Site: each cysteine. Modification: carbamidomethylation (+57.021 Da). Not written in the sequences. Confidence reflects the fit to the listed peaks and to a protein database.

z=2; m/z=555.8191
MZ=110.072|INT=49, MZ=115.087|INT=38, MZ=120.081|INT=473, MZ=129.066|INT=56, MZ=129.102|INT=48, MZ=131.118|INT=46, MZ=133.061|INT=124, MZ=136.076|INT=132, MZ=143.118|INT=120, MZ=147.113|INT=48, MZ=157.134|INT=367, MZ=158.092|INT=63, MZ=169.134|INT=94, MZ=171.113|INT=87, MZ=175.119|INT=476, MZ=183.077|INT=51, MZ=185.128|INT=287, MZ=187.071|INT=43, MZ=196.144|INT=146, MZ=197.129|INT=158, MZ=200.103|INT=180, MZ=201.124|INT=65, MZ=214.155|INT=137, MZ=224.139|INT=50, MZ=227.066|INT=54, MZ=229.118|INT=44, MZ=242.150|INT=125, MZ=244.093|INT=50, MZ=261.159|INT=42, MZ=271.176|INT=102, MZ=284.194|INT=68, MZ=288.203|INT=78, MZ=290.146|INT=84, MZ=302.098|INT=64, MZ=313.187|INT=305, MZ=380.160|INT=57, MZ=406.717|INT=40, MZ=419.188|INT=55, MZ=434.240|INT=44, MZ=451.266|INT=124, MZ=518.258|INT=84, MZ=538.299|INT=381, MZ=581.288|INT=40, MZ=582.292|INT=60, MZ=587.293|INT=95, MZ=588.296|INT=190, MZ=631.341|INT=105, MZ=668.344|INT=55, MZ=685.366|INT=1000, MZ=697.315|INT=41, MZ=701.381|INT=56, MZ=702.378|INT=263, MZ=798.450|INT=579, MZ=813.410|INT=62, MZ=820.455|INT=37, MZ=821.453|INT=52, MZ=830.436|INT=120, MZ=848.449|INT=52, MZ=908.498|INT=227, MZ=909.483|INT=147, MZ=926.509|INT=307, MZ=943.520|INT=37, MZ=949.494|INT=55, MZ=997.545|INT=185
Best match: LAQIFSYLR [very strong]
Molecular formula: C53H83N13O13
Monoisotopic mass: 1109.6233 Da
Error: +0.3 ppm
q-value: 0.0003
Observed mass: 1109.624 Da
Residues whose order the peaks leave open: none
Marked peaks:
MZ=110.072|INT=49 <?>, MZ=115.087|INT=38 <?>, MZ=120.081|INT=473 <Imm-F>, MZ=129.066|INT=56 <?>, MZ=129.102|INT=48 <?>, MZ=131.118|INT=46 <?>, MZ=133.061|INT=124 <?>, MZ=136.076|INT=132 <Imm-Y>, MZ=143.118|INT=120 <?>, MZ=147.113|INT=48 <?>, MZ=157.134|INT=367 <a2>, MZ=158.092|INT=63 <y1-17>, MZ=169.134|INT=94 <?>, MZ=171.113|INT=87 <?>, MZ=175.119|INT=476 <y1>, MZ=183.077|INT=51 <?>, MZ=185.128|INT=287 <b2>, MZ=187.071|INT=43 <?>, MZ=196.144|INT=146 <?>, MZ=197.129|INT=158 <?>, MZ=200.103|INT=180 <internal-AQ>, MZ=201.124|INT=65 <?>, MZ=214.155|INT=137 <internal-QI-28>, MZ=224.139|INT=50 <?>, MZ=227.066|INT=54 <?>, MZ=229.118|INT=44 <?>, MZ=242.150|INT=125 <internal-QI>, MZ=244.093|INT=50 <?>, MZ=261.159|INT=42 <internal-IF>, MZ=271.176|INT=102 <y2-17>, MZ=284.194|INT=68 <?>, MZ=288.203|INT=78 <y2>, MZ=290.146|INT=84 <?>, MZ=302.098|INT=64 <?>, MZ=313.187|INT=305 <b3>, MZ=380.160|INT=57 <?>, MZ=406.717|INT=40 <?>, MZ=419.188|INT=55 <?>, MZ=434.240|INT=44 <y3-17>, MZ=451.266|INT=124 <y3>, MZ=518.258|INT=84 <?>, MZ=538.299|INT=381 <y4>, MZ=581.288|INT=40 <?>, MZ=582.292|INT=60 <?>, MZ=587.293|INT=95 <?>, MZ=588.296|INT=190 <?>, MZ=631.341|INT=105 <?>, MZ=668.344|INT=55 <y5-17>, MZ=685.366|INT=1000 <y5>, MZ=697.315|INT=41 <?>, MZ=701.381|INT=56 <?>, MZ=702.378|INT=263 <?>, MZ=798.450|INT=579 <y6>, MZ=813.410|INT=62 <?>, MZ=820.455|INT=37 <?>, MZ=821.453|INT=52 <?>, MZ=830.436|INT=120 <?>, MZ=848.449|INT=52 <?>, MZ=908.498|INT=227 <y7-18>, MZ=909.483|INT=147 <y7-17>, MZ=926.509|INT=307 <y7>, MZ=943.520|INT=37 <?>, MZ=949.494|INT=55 <?>, MZ=997.545|INT=185 <y8>

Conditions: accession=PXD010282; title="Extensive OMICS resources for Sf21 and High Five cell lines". Species in the dataset: Spodoptera frugiperda and Trichoplusia ni. Recorded for this sample: strain: Sf21; material: cells; extract: tryptic peptides, high pH reversed-phase prefractionated; method: MaxQuant Andromeda peak list, HCD FTMS. Proteolytic enzyme: trypsin. Charge deconvolution was applied to those fragments whose charge was readable.